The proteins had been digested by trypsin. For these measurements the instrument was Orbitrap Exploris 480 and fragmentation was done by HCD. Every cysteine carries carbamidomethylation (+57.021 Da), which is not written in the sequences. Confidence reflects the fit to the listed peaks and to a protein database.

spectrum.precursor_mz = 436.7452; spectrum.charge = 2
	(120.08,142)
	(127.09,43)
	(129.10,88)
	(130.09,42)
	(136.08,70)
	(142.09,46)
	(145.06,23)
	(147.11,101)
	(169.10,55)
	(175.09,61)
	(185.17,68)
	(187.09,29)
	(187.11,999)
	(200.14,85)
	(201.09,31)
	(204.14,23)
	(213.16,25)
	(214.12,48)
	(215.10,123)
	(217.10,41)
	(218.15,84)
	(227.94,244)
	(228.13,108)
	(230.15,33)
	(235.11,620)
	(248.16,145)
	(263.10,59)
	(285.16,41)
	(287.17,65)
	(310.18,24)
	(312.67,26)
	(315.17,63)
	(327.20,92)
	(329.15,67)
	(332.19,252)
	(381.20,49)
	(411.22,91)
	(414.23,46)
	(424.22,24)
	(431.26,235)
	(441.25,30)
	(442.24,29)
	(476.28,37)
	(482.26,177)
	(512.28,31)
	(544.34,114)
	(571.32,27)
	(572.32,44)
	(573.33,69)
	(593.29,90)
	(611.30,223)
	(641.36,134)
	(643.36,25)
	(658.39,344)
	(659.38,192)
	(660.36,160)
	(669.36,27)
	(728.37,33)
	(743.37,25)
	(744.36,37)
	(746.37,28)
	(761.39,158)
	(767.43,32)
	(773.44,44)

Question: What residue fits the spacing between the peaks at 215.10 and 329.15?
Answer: The residue mass of asparagine (N) is 114.04, which matches the gap of 114.05.

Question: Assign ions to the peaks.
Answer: 147.11 y1 +K, 218.15 y2 +A, 332.19 y3 +N, 431.26 y4 +V, 544.34 y5 +L, 658.39 y6 +N, 215.10 b2 +DV, 329.15 b3 +N, 129.10 y1-H2O, 130.09 y1-NH3, 200.14 y2-H2O, 315.17 y3-NH3, 414.23 y4-NH3, 641.36 y6-NH3, 424.22 b4-H2O, 187.11 a2, 185.17 int(LV-CO), 213.16 int(LV), 214.12 int(VN), 228.13 int(NL), 285.16 int(VNA), 327.20 int(VNL), 441.25 int(NLVN)

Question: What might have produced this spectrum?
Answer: DVNLVNAK
How sure: very strong